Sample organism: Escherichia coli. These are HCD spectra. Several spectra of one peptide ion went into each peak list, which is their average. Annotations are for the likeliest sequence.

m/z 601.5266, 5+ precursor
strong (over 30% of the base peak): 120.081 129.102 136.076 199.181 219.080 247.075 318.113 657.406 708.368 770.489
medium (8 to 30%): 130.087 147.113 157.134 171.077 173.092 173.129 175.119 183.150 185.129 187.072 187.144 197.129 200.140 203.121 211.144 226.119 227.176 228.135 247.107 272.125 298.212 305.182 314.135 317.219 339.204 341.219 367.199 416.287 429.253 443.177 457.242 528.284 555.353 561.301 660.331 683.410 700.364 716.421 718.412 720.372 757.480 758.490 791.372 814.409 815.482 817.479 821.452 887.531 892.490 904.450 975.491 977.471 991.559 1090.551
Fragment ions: 147.113 (y1); 700.364 (y6); 814.409 (y7); 977.471 (y8); 1090.551 (y9); 555.353 (b5); 683.410 (b7); 129.102 (y1-H2O); 130.087 (y1-NH3); 305.182 (b6-NH3(2+)); 136.076 (Imm-Y)
ID: KLLAEAGYTADKPLTIN(deam)LLYNTSDLHK [0.90]
Formula: C136H219N33O43 | Calculated mass: 3002.5965 Da | Taxon: Escherichia coli | Stretches of unproven order: K1-E5, A6-G7, Y8-L18, T22-H26